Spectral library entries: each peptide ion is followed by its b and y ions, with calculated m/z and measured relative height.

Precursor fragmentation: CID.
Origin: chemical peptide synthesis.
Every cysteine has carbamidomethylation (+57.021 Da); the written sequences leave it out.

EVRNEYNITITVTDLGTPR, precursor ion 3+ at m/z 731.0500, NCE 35
(272.17,20) (y2)
(329.68,7) (y6 2+)
(373.22,54) (y3)
(429.74,4) (y8 2+)
(430.24,17) (y4)
(453.21,4) (b7 2+)
(499.26,3) (b4)
(509.75,7) (b8 2+)
(536.80,5) (y10 2+)
(543.32,13) (y5)
(560.28,12) (b9 2+)
(587.33,3) (y11 2+)
(616.82,12) (b10 2+)
(628.30,7) (b5)
(643.87,11) (y12 2+)
(658.35,46) (y6)
(667.34,30) (b11 2+)
(700.89,9) (y13 2+)
(716.88,33) (b12 2+)
(759.40,34) (y7)
(767.40,25) (b13 2+)
(782.42,4) (y14 2+)
(791.37,4) (b6)
(824.91,30) (b14 2+)
(846.94,9) (y15 2+)
(858.47,9) (y8)
(881.45,49) (b15 2+)
(903.97,1) (y16 2+)
(905.41,4) (b7)
(909.97,100) (b16 2+)
(959.52,16) (y9)
(960.49,33) (b17 2+)
(1009.02,7) (b18 2+)
(1018.50,7) (b8)
(1031.55,4) (y18 2+)
(1072.60,1) (y10)
(1119.54,5) (b9)
(1232.63,9) (b10)
(1286.73,3) (y12)
(1333.67,3) (b11)

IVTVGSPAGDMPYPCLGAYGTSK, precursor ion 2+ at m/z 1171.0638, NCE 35
(392.21,4) (y4)
(555.28,6) (y5)
(557.33,3) (b6)
(608.79,2) (y11 2+)
(626.31,3) (y6)
(683.34,12) (y7)
(725.42,3) (b8)
(780.35,2) (y14 2+)
(782.44,1) (b9)
(796.42,6) (y8)
(892.90,29) (y17 2+)
(897.47,10) (b10)
(936.42,6) (y18 2+)
(956.45,8) (y9)
(964.93,17) (y19 2+)
(1014.46,15) (y20 2+)
(1028.51,17) (b11)
(1053.50,100) (y10)
(1064.99,27) (y21 2+)
(1114.52,2) (y22 2+)
(1125.56,2) (b12)
(1216.57,4) (y11)
(1288.62,25) (b13)
(1313.62,72) (y12)
(1444.66,23) (y13)
(1545.71,2) (b15)
(1559.69,5) (y14)
(1616.71,12) (y15)
(1658.79,6) (b16)
(1687.75,2) (y16)
(1715.81,1) (b17)
(1784.80,25) (y17)
(1786.85,15) (b18)
(1871.83,3) (y18)
(1928.85,7) (y19)
(1949.91,3) (b19)

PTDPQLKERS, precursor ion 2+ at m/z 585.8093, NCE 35
(199.11,3) (b2)
(262.15,5) (y2)
(314.13,31) (b3)
(391.19,9) (y3)
(429.25,100) (y7 2+)
(455.24,1) (b8 2+)
(486.76,22) (y8 2+)
(519.29,15) (y4)
(533.29,21) (b9 2+)
(537.28,16) (y9 2+)
(539.25,3) (b5)
(632.37,11) (y5)
(652.33,6) (b6)
(760.43,3) (y6)
(780.43,3) (b7)
(857.48,89) (y7)
(909.47,2) (b8)
(972.51,11) (y8)
(1073.56,4) (y9)

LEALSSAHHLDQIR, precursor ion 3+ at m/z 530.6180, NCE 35
(243.13,10) (b2)
(314.17,5) (b3)
(416.26,2) (y3)
(427.26,1) (b4)
(459.75,2) (y7 2+)
(495.27,2) (y8 2+)
(538.78,3) (y9 2+)
(582.30,13) (y10 2+)
(638.84,8) (y11 2+)
(644.37,1) (y5)
(674.36,100) (y12 2+)
(738.88,12) (y13 2+)
(781.43,1) (y6)

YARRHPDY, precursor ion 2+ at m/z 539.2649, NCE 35
(235.11,1) (b2)
(342.69,3) (b5 2+)
(391.21,3) (b3)
(394.16,5) (y3)
(448.73,100) (b7 2+)
(457.73,47) (y7 2+)
(531.22,5) (y4)
(547.31,3) (b4)

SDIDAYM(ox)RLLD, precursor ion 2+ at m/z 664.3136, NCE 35
(247.13,6) (y2)
(431.18,3) (b4)
(484.71,8) (b8 2+)
(502.21,5) (b5)
(516.31,7) (y4)
(541.25,72) (b9 2+)
(563.28,7) (y9 2+)
(597.79,100) (b10 2+)
(620.80,3) (y10 2+)
(812.31,3) (b7)
(826.41,11) (y6)
(897.45,5) (y7)
(968.41,7) (b8)
(1012.48,7) (y8)
(1081.50,39) (b9)